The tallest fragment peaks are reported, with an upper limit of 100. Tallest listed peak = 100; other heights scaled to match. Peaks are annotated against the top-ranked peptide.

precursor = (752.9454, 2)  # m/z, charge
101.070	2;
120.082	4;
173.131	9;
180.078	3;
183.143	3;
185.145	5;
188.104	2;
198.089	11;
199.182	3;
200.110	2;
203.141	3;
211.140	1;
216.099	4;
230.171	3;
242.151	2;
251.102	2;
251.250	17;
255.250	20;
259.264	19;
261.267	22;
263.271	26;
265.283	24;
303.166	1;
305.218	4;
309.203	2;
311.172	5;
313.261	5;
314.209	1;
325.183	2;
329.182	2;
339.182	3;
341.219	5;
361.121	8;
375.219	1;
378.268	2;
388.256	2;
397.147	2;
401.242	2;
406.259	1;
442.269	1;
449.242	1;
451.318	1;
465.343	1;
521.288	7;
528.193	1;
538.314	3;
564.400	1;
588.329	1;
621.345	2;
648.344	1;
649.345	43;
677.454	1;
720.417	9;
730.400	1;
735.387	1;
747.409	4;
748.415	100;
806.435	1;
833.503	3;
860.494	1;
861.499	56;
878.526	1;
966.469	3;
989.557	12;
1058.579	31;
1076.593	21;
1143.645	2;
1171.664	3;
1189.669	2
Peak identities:
- 203.141: y2
- 406.259: b1
- 521.288: b2
- 649.345: b3
- 748.415: b4
- 861.499: b5
- 989.557: b6
- 1076.593: b7
- 1189.669: b8
- 730.400: b4-H2O
- 1058.579: b7-H2O
- 1171.664: b8-H2O
- 378.268: a1
- 621.345: a3
- 720.417: a4
- 833.503: a5
- 188.104: int QS-CO
- 198.089: int QS-H2O
- 216.099: int QS
- 242.151: int IQ
- 311.172: int IQS-H2O
- 314.209: int SLI
- 329.182: int IQS
- 341.219: int QVI
- 101.070: imm(Q)
Top hit: [+304.2071]-TDQVIQSLIAL
Confidence: 0.99
Modified residues: a TMTpro tag on the N-terminus | Chemical formula: C61[13C]7H118N14[15N]2O21 | Calculated monoisotopic mass: 1503.8833 Da | Precursor error: -4.7 ppm | Share of listed intensity explained: 60% | Cleavages seen: 9 of 10 | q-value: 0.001 | Neutral mass: 1503.876 Da

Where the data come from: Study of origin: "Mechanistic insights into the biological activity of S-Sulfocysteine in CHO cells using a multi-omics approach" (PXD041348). Organism: Cricetulus griseus. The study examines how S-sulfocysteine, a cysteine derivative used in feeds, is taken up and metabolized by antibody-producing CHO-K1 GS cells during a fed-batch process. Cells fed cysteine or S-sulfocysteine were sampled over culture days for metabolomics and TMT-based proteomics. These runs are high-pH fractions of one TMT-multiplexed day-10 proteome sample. Conditions of this sample: run type: fraction series; strain: CHO-K1 GS; material: cells; extract: tryptic peptides, high pH reversed-phase fraction; fraction: fraction 3. The protein sample was treated with trypsin for digestion. Instrument: timsTOF Pro.